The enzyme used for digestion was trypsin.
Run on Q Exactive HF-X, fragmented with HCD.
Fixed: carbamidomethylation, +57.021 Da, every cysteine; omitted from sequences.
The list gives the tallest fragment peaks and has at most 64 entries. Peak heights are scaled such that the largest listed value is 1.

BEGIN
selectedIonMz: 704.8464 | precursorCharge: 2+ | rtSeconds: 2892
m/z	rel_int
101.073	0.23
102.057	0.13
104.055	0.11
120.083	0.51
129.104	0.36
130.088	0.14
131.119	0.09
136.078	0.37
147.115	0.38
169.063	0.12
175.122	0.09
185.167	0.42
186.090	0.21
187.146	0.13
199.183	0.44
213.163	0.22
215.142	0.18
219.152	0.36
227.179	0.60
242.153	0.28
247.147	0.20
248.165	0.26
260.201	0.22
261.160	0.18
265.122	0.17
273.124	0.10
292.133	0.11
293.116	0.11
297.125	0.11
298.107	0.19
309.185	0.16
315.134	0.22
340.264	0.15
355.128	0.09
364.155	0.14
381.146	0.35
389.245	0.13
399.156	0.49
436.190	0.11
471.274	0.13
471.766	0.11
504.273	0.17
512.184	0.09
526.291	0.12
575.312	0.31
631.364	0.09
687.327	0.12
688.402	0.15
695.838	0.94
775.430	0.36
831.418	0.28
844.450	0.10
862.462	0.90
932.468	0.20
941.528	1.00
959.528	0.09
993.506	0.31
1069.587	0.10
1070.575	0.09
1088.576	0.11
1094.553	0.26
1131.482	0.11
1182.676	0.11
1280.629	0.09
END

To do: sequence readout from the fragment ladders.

The uncharged mass of the precursor at m/z 704.8464 (2+) is 1407.678 Da.

y series, C-terminal end first, starting from the mass of water plus a proton (19.018):
y1 147.115: +128.097 = K
y2 260.201: +113.086 = L/I
y3 389.245: +129.044 = E
y4 504.273: +115.028 = D
y5 575.312: +71.039 = A
y6 688.402: +113.090 = L/I
y7 775.430: +87.028 = S
y8 862.462: +87.032 = S
y9 993.506: +131.044 = M
y10 1094.553: +101.047 = T
y 1280.629: +186.076 = a gap consistent with W, or A + D, or E + G
From the final y ion to the full peptide (MH+): 128.06 = Q

Take a proton (1.007) as the start and read the b series from the N-terminus:
b2 186.090: +185.083 = a gap consistent with A + N, or G + Q
b3 315.134: +129.044 = E

From b 186.090, y 1280.629 and the neutral mass: 57.03 = G

Assigned peptide QGETMSSLADELK, theoretical mass 1407.655 Da. Caveat: nothing in these steps tells L from I.

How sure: 0.99
Fragment annotation: 101.073 is a1+; 102.057 is E immonium; 104.055 is M immonium; 129.104 is y1-H2O+; 130.088 is y1-NH3+; 147.115 is y1+; 169.063 is b2-NH3+; 186.090 is b2+; 260.201 is y2+; 297.125 is b3-H2O+; 298.107 is b3-NH3+; 315.134 is b3+; 389.245 is y3+; 399.156 is b4-NH3+; 504.273 is y4+; 575.312 is y5+; 688.402 is y6+; 695.838 is prec-H2O++; 775.430 is y7+; 844.450 is y8-H2O+; 862.462 is y8+; 993.506 is y9+; 1094.553 is y10+; 1131.482 is b11-H2O+; 1280.629 is y12+
Further peaks fit a co-eluting peptide: LILQPNVAANSIR, 2+, precursor 704.93. Ions: 175.122 is y1+; 227.179 is b2+; 340.264 is b3+; 631.364 is y6+; 941.528 is y9+; 1069.587 is y10+; 1182.676 is y11+